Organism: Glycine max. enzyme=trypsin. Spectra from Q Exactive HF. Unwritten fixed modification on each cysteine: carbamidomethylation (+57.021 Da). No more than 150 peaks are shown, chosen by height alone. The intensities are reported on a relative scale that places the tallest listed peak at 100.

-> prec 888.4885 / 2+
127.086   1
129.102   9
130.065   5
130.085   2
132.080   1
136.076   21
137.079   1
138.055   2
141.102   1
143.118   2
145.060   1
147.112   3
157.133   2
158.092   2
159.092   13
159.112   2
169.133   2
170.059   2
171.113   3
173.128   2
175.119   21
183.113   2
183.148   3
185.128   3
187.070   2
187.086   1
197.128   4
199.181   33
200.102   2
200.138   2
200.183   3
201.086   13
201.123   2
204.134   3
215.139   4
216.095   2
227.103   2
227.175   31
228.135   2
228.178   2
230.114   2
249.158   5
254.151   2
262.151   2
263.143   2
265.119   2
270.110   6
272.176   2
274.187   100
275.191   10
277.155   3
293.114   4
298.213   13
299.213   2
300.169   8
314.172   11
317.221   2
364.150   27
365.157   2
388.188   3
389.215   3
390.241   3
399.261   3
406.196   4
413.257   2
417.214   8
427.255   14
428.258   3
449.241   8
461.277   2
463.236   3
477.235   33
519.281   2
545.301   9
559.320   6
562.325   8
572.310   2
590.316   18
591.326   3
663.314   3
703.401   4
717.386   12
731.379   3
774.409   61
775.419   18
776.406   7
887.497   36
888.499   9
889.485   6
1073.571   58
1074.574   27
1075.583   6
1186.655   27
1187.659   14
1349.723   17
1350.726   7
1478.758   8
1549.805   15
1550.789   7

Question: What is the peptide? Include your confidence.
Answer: IIAEYIWIGGTGIDVR - firm

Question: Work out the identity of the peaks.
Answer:
m/z 274.19: y2
m/z 774.41: y8
m/z 1073.57: y10
m/z 199.18: a2
m/z 477.24: int(IAEY)
m/z 227.18: b2
m/z 1074.57: y10 isotope
m/z 1186.66: y11
m/z 364.15: int(AEY)
m/z 136.08: imm Y
m/z 175.12: y1
m/z 775.42: y8 isotope
m/z 590.32: b5
m/z 1349.72: y12
m/z 1549.81: y14
m/z 1187.66: y11 isotope
m/z 427.26: b4
m/z 298.21: b3
m/z 201.09: int(AE)
m/z 159.09: imm W
m/z 717.39: y7
m/z 314.17: int(IAE)
m/z 275.19: y2 isotope
m/z 562.33: a5
m/z 1478.76: y13
m/z 300.17: int(IW)
m/z 1350.73: y12 isotope
m/z 559.32: y5
m/z 1075.58: y10 2nd isotope
m/z 249.16: int(YI-CO)
m/z 293.11: int(EY)
m/z 703.40: b6
m/z 406.20: int(EYI)
m/z 428.26: b4 isotope
m/z 399.26: a4
m/z 463.24: int(YIW)
m/z 389.22: y3
m/z 731.38: y13-NH3^2+
m/z 277.16: int(YI)
m/z 200.18: a2 isotope
m/z 171.11: int(IG)
m/z 185.13: int(IA)
m/z 388.19: int(EYI-H2O)
m/z 265.12: int(EY-CO)
m/z 228.14: int(IGG)
m/z 572.31: b5-H2O
m/z 365.16: int(AEY) isotope
m/z 272.18: int(IW-CO)
m/z 299.21: b3 isotope
m/z 157.13: int(IA-CO)
m/z 413.26: int(IWI)
m/z 228.18: b2 isotope
m/z 158.09: y1-NH3
m/z 143.12: int(IG-CO)
m/z 137.08: imm Y isotope

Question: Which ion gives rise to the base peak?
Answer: m/z 274.187 = y2; the last 2 residues (VR), charge 1+.

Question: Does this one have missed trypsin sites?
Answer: Count: 0.

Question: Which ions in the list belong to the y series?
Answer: y1, y2, y3, y5, y7, y8, y10, y11, y12, y13 and y14.